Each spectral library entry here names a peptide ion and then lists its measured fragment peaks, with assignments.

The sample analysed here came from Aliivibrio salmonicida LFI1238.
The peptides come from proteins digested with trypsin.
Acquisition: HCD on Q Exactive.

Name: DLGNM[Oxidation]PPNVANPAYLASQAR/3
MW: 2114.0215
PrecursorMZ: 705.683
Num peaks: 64
147.113 15
167.081 9
169.097 29 PA internal
175.119 27 y1
197.128 13
201.123 42 a2
207.113 23 AY-CO internal
212.103 21 PN internal
215.139 52
229.118 21 b2
235.108 23 AY internal
243.134 7
245.095 10 M[Oxidation]P internal
246.156 8 y2
249.160 12
260.197 12
272.171 41
276.065 10
283.140 7 ANP internal
306.144 10
309.155 26 PPN internal
319.107 7 GNM[Oxidation] internal
332.160 18 PAY internal
356.144 14
374.214 8 y3
380.229 16
389.149 9
400.182 10 b4
408.224 23 PPNV internal
455.212 8
461.246 42 y4
477.721 13
479.261 20 PPNVA internal
483.220 7 b5-CH4SO
488.764 14 y9^2
532.284 86 y5
547.218 31 b5
548.283 7
576.277 8
593.304 44 PPNVAN internal
603.985 8
625.318 25
645.367 73 y6
688.352 9
714.403 12
740.339 7
758.344 11
784.912 14 y15^2
808.431 100 y7
815.436 9
855.363 13 b8
879.468 25 y8
888.944 9
905.473 14
932.486 12
937.481 13
954.435 10 b9
976.520 86 y9
1056.523 8
1090.563 23 y10
1139.514 15 b11
1160.542 7
1161.612 7
1203.590 10
Confidence: very high